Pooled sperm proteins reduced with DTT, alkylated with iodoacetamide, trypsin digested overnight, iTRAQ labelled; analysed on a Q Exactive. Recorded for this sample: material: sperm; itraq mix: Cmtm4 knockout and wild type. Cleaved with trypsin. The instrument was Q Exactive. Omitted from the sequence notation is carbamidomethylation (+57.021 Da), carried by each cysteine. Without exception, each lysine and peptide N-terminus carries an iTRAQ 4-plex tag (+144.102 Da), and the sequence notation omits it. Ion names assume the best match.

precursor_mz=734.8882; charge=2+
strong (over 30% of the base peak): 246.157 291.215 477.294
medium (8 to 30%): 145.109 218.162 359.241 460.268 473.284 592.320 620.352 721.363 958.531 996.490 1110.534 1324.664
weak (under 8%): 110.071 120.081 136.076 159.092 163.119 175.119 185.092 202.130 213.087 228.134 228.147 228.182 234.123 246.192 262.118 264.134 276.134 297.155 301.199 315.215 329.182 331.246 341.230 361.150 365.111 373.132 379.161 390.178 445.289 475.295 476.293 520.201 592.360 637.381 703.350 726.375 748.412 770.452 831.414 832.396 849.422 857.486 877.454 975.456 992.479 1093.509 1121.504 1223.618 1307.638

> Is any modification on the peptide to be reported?
No, there is none to report.

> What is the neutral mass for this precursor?
Mass (neutral) 1467.762 Da, computed as (m/z − 1.00728) × 2.

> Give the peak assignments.
y1 at 291.22; y2 at 477.29; y3 at 592.32; y4 at 721.36; y5 at 849.42; y6 at 996.49; y7 at 1110.53; y8 at 1223.62; b1 at 246.16; b2 at 359.24; b3 at 473.28; b4 at 620.35; b5 at 748.41; b6 at 877.45; b7 at 992.48; y2-17 at 460.27; y4-18 at 703.35; y5-18 at 831.41; y5-17 at 832.40; y7-17 at 1093.51; b2-18 at 341.23; b7-17 at 975.46; a1 at 218.16; a2 at 331.25; a3 at 445.29; a4 at 592.36; precursor-17^2+ at 726.38; IN internal at 228.13; NF-28 internal at 234.12; NF internal at 262.12; FQ internal at 276.13; NFQ internal at 390.18; FQED internal at 520.20; immonium F at 120.08; immonium W at 159.09; whole tag at 145.11

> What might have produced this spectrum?
TINFQEDWK - very strong

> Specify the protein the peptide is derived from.
Phospholipase B1, membrane-associated (Plb1, Q3TTY0), residues 500 to 508.

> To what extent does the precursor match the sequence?
+1.1 ppm, based on a calculated m/z of 734.8874.

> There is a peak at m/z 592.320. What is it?
m/z 592.320: y3, the last 3 residues (DWK), charge 1+.